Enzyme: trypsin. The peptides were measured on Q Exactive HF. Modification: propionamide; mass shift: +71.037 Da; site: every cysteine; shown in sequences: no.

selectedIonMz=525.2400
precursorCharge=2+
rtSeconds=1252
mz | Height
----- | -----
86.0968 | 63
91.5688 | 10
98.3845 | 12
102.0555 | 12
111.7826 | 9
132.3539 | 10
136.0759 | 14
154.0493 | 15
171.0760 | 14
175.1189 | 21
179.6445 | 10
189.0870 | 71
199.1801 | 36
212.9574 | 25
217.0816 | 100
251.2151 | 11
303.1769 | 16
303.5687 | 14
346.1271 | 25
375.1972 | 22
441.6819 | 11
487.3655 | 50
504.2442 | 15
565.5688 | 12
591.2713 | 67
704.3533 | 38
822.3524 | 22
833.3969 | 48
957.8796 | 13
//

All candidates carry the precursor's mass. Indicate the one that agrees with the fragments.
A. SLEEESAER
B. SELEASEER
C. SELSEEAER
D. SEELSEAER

SEELSEAER, listed as D.

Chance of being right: 99%
Fragment annotation:
  86.10 immonium L/I
  102.06 immonium E
  175.12 y1
  189.09 a2
  217.08 b2
  346.13 b3
  375.20 y3
  504.24 y4
  591.27 y5
  704.35 y6
  833.40 y7